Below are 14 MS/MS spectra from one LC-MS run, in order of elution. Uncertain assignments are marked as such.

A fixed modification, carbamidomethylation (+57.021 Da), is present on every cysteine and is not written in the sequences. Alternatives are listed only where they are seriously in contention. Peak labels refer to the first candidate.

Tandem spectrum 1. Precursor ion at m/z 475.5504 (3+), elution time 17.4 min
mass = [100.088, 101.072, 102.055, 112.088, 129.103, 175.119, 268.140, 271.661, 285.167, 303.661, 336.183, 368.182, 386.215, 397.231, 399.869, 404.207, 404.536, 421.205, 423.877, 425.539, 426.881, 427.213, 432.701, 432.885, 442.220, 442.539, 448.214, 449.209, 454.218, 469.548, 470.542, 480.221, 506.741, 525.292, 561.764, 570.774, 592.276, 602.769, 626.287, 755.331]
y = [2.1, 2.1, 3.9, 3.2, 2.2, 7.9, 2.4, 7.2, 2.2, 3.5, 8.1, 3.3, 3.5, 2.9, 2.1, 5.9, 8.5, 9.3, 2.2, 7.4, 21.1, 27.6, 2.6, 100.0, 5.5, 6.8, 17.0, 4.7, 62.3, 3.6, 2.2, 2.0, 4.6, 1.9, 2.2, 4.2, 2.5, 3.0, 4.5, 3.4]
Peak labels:
  101.07 a1
  102.06 imm(E)
  112.09 imm(R-NH3)
  175.12 y1
  268.14 b2-NH3
  271.66 y4-CH4SO^2
  285.17 b2
  303.66 y4^2
  336.18 y5-CH4SO^2
  368.18 y5^2
  386.22 a3
  432.70 y6^2
  454.22 precursor-CH4SO^3
  469.55 precursor-H2O^3
  626.29 b5-CH4SO
  755.33 b6-CH4SO
Candidate sequences:
- QREM(ox)EEQM(ox)RR: fairly high, 90%
Formula: C53H93N21O21S2
Precursor error: -0.2 ppm
Bonds covered: 5 of 9
Observed mass: 1423.629 Da

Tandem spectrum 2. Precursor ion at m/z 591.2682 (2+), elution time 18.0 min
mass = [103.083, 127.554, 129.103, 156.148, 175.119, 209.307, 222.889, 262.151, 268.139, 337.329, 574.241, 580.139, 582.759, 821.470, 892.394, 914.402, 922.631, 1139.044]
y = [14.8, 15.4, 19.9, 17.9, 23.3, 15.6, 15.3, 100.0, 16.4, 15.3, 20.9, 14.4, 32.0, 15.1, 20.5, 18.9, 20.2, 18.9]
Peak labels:
  175.12 y1
  262.15 y2
  268.14 b2
  574.24 b5-NH3
  582.76 precursor-NH3^2
  914.40 y8
Candidate sequences:
- (pyro)-QRGHEAEESR: fairly high, 90%
Formula: C46H72N18O19
Precursor error: -0.2 ppm
Bonds covered: 3 of 9
Observed mass: 1180.522 Da

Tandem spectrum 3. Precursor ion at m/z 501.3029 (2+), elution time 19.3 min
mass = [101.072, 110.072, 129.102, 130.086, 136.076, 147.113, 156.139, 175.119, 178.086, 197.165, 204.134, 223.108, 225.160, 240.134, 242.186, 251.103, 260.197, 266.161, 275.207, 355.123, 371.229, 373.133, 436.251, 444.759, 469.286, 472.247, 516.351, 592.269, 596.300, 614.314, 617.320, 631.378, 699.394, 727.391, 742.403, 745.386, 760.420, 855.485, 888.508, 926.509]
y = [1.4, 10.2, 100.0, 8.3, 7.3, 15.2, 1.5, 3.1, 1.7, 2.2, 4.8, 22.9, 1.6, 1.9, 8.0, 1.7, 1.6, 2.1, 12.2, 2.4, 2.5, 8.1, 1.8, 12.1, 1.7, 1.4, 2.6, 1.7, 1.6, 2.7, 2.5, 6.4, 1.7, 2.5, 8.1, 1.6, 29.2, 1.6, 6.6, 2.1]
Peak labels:
  101.07 imm(Q)
  129.10 y1-H2O
  130.09 y1-NH3
  147.11 y1
  225.16 b2-NH3
  242.19 b2
  275.21 y2
  355.12 internal EDQ-H2O
  371.23 b3
  373.13 internal EDQ
  436.25 y7-NH3^2
  444.76 y7^2
  516.35 y4
  596.30 b5-H2O
  614.31 b5
  631.38 y5
  727.39 b6
  742.40 y6-H2O
  760.42 y6
  855.49 b7
  888.51 y7
Candidate sequences:
- LKEDQIKK: high, 99%
Formula: C44H80N12O14
Precursor error: -0.4 ppm
Bonds covered: 7 of 7
Observed mass: 1000.591 Da

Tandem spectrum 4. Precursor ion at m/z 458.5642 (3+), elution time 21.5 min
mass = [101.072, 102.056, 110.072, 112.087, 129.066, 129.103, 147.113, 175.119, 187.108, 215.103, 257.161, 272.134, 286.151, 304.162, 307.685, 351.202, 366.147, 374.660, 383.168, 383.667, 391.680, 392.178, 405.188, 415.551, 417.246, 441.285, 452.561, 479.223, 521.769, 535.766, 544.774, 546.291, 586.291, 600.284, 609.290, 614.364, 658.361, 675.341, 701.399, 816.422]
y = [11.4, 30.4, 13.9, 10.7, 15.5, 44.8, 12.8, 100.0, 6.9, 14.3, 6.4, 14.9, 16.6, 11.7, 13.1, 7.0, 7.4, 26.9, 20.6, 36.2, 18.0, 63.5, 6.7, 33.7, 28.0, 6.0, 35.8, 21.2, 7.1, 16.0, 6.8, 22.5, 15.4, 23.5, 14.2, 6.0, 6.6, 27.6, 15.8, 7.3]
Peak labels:
  101.07 imm(Q)
  102.06 a1
  112.09 imm(R-NH3)
  175.12 y1
  286.15 b2
  304.16 y2
  415.55 y9^3
  417.25 y3
  452.56 precursor-H2O^3
  479.22 b7^2
  535.77 b8^2
  544.77 y8^2
  546.29 y4
  600.28 b9^2
Candidate sequences:
- ERREQEELER: high, 99%
Formula: C54H92N20O22
Precursor error: +0.9 ppm
Bonds covered: 6 of 9
Observed mass: 1372.671 Da

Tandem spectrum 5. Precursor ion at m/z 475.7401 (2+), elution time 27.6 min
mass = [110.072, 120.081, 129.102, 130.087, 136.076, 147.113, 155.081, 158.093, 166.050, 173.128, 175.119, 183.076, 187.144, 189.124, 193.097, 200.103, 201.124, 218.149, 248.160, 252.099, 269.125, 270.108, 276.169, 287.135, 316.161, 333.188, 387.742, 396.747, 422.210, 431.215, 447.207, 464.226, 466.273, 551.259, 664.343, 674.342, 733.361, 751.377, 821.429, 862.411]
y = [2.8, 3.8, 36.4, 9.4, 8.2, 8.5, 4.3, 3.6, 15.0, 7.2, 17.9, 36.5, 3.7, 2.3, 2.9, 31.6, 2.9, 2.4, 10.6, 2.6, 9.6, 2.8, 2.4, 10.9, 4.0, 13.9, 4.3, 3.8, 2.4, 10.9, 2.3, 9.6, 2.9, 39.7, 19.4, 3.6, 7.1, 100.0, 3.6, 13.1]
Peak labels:
  158.09 y1-NH3
  173.13 internal SL-CO
  175.12 y1
  183.08 b2-NH3
  200.10 b2
  201.12 internal SL
  269.13 b3-H2O
  270.11 b3-NH3
  276.17 y2
  287.14 b3
  316.16 y3-NH3
  333.19 y3
  431.22 y8-H2O^2
  447.21 y4-NH3
  464.23 y4
  551.26 y5
  664.34 y6
  733.36 y7-H2O
  751.38 y7
  862.41 y8-NH3
Candidate sequences:
- AQSLSMGTR: high, 99%
Formula: C37H67N13O14S
Precursor error: +0.6 ppm
Bonds covered: 7 of 8
Observed mass: 949.466 Da

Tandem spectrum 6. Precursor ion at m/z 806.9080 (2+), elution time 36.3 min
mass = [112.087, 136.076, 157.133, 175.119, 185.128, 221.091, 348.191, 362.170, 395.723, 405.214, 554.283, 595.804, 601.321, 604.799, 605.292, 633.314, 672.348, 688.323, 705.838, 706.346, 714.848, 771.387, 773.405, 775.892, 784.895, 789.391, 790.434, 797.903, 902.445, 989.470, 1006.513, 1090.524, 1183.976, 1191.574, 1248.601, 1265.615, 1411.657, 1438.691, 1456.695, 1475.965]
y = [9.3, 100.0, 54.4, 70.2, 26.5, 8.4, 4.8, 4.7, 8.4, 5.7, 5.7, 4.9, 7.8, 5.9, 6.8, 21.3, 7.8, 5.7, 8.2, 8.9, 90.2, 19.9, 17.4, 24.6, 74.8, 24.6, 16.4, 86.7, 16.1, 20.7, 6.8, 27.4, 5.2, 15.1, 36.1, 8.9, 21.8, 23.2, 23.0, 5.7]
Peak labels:
  112.09 imm(R-NH3)
  136.08 imm(Y)
  157.13 a2
  175.12 y1
  185.13 b2
  221.09 internal YG
  348.19 b3
  405.21 b4
  554.28 y9^2
  595.80 y10-H2O^2
  601.32 y4-NH3
  604.80 y10^2
  633.31 y11^2
  672.35 y5-NH3
  705.84 y12-H2O^2
  706.35 y12-H2O^2 13C
  714.85 y12^2
  771.39 y13^2
  773.41 y6-NH3
  790.43 y6
  797.90 precursor-H2O^2
  902.45 y7-NH3
  989.47 y8-NH3
  1006.51 y8
  1090.52 y9-NH3
  1191.57 y10-NH3
  1248.60 y11-NH3
  1265.62 y11
  1411.66 y12-NH3
  1438.69 b13
Candidate sequences:
- ALYGTTSETATWRR: high, 99%
Formula: C70H109N21O23
Precursor error: +0.6 ppm
Bonds covered: 8 of 13
Observed mass: 1611.801 Da

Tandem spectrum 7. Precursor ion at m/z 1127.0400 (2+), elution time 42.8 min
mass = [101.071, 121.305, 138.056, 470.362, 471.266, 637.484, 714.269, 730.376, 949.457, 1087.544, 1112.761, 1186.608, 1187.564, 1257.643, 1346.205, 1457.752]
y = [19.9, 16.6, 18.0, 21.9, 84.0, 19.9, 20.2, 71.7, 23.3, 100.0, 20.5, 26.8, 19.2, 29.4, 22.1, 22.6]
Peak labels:
  101.07 imm(Q)
  471.27 y4
  730.38 y7
  949.46 y19^2
  1087.54 y12
  1186.61 y13
  1257.64 y14
Candidate sequences:
- LNQPYCGYAVGGSGVSATPAQR: fairly high, 90%
Formula: C96H149N29O32S
Precursor error: +0.5 ppm
Bonds covered: 6 of 21
Observed mass: 2252.065 Da

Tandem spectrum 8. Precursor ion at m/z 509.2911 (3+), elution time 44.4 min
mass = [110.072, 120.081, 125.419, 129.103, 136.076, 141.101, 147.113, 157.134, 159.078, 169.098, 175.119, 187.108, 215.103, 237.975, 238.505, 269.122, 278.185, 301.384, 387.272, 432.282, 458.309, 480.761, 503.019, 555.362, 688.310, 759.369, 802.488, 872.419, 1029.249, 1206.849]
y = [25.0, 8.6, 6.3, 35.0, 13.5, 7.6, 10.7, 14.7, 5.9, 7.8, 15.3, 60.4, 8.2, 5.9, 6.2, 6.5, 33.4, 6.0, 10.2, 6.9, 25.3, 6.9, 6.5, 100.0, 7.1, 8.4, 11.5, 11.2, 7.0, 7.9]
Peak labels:
  141.10 internal PA-CO
  157.13 a2
  169.10 internal PA
  175.12 y1
  278.19 y5^2
  387.27 y3
  458.31 y4
  555.36 y5
Candidate sequences:
- IAIKNCDGVPALVR: fairly high, 90%
Formula: C66H116N20O19S
Precursor error: +4.5 ppm
Bonds covered: 4 of 13
Observed mass: 1524.851 Da

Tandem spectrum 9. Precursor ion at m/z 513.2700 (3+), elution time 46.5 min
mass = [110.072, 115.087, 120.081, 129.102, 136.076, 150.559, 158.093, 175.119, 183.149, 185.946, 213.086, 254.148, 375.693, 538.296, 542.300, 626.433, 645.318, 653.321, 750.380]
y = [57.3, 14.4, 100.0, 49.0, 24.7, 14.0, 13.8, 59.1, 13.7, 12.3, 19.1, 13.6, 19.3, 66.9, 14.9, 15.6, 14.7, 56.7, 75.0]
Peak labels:
  120.08 imm(F)
  136.08 imm(Y)
  158.09 y1-NH3
  175.12 y1
  213.09 internal PD
  375.69 y6^2
  538.30 y4
  542.30 b5
  653.32 y5
  750.38 y6
Candidate sequences:
- QDKAVFVPDIYSR: fairly high, 90%
Formula: C70H108N18O21
Precursor error: -3.6 ppm
Bonds covered: 5 of 12
Observed mass: 1536.788 Da

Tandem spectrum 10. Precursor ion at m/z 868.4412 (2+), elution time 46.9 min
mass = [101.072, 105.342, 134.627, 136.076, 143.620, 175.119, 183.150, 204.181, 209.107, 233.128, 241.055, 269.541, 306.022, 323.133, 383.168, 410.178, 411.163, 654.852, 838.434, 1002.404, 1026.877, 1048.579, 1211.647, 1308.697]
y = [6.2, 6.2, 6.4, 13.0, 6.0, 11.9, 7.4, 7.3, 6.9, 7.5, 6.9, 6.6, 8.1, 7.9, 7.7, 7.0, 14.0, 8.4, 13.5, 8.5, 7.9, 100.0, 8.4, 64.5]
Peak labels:
  101.07 a1
  136.08 imm(Y)
  175.12 y1
  410.18 b4-H2O
  411.16 b4-NH3
  654.85 y11^2
  1048.58 y9
  1211.65 y10
  1308.70 y11
Candidate sequences:
- QGQNPYPIYTSVNVR: fairly high, 90%
Formula: C77H118N22O24
Precursor error: -0.6 ppm
Bonds covered: 4 of 14
Observed mass: 1734.868 Da

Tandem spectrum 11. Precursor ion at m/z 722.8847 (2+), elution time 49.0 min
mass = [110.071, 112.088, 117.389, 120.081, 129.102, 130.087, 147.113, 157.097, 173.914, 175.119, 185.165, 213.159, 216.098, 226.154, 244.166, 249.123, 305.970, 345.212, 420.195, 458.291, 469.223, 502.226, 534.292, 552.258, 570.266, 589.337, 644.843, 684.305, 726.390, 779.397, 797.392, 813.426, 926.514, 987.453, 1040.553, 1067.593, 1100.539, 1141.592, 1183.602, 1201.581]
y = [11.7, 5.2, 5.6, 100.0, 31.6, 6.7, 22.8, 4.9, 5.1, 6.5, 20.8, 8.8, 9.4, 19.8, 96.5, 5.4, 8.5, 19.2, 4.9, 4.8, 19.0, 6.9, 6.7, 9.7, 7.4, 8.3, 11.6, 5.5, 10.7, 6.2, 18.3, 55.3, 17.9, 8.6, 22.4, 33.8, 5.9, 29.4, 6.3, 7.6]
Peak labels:
  110.07 imm(H)
  120.08 imm(F)
  129.10 a2
  130.09 y1-NH3
  147.11 y1
  157.10 b2
  216.10 internal TN
  226.15 y2-H2O
  244.17 y2
  249.12 internal FT
  345.21 y3
  458.29 y4
  469.22 internal ISHM
  502.23 b5-NH3
  589.34 y5
  644.84 y11^2
  726.39 y6
  813.43 y7
  926.51 y8
  987.45 b9
  1040.55 y9
  1100.54 b10
  1141.59 y10
  1183.60 b11-H2O
  1201.58 b11
Candidate sequences:
- VGFTNISHMLTPK: high, 99%
Formula: C65H105N17O18S
Precursor error: +0.3 ppm
Bonds covered: 11 of 12
Observed mass: 1443.755 Da

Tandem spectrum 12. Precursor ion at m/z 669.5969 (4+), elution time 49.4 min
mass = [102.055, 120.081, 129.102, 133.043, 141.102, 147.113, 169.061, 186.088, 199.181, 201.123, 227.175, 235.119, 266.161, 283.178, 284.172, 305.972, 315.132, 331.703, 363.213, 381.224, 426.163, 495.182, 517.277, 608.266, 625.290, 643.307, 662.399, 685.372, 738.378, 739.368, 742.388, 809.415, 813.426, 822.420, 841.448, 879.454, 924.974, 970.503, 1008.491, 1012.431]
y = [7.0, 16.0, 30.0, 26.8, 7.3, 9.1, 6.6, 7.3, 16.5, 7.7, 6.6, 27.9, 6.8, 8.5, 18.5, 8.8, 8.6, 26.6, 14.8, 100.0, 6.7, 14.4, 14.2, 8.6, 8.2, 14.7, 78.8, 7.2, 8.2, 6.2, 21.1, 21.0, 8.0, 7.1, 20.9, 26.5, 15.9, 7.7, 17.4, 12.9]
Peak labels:
  102.06 imm(E)
  120.08 imm(F)
  129.10 y1-H2O
  133.04 imm(C(cam))
  147.11 y1
  199.18 internal LL-CO
  201.12 internal SL
  227.18 internal LL
  235.12 internal PH
  266.16 y2-H2O
  283.18 y5^2
  284.17 y2
  315.13 b3
  331.70 y6^2
  363.21 y3-H2O
  381.22 y3
  426.16 b4-NH3
  517.28 internal PGKFS
  625.29 b6-H2O
  643.31 b6
  662.40 y6
  738.38 b7-H2O
  739.37 b7-NH3
  809.42 b8-H2O
  822.42 y7
  879.45 y8
  924.97 y18^2
  1008.49 y9
Candidate sequences:
- QDAQSLLAPGKFSPAGVEGCPALPHK: fairly high, 90%
Formula: C118H187N33O36S
Precursor error: +1.8 ppm
Bonds covered: 11 of 25
Observed mass: 2674.358 Da

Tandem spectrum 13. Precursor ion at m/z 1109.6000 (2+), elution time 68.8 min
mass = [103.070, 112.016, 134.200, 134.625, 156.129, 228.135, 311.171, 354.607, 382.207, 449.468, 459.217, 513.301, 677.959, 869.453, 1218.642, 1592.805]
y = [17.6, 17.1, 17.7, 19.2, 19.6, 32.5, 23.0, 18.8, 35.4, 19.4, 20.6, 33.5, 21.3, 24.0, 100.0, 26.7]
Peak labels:
  228.14 b2
  311.17 b3-H2O
  382.21 b4-H2O
  513.30 b5
  1218.64 y12
  1592.81 y15
Candidate sequences:
- NLTALLLTCPGALQAYSVANK: low, 60%
Observed mass: 2217.185 Da

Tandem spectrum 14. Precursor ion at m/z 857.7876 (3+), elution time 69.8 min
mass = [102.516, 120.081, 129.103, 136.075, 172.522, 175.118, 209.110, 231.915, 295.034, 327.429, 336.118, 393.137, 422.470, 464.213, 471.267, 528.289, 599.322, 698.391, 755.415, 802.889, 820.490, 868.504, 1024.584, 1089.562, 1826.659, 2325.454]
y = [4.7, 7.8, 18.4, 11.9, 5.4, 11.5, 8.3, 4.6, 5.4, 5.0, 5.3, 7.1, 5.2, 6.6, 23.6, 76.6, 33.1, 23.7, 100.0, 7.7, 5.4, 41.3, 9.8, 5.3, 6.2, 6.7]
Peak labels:
  136.08 imm(Y)
  175.12 y1
  336.12 internal GYD
  393.14 b4
  471.27 y4
  528.29 y5
  599.32 y6
  698.39 y7
  755.42 y8
  802.89 b15^2
  868.50 y9
  1024.58 y11
  1089.56 b10
Candidate sequences:
- GGYDVEIKNITDELGVLGVAGPQAR: fairly high, 90%
Formula: C112H183N31O38
Precursor error: +2.7 ppm
Bonds covered: 11 of 24
Observed mass: 2570.341 Da

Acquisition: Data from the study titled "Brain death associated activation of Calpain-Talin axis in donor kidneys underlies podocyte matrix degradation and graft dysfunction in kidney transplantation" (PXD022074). Sample organism: Homo sapiens. Recorded for this sample: run type: fraction series; material: kidney cortex biopsy, pooled; fraction: gel slice 08. The peptides result from digestion with trypsin. For these measurements the instrument was Q Exactive HF.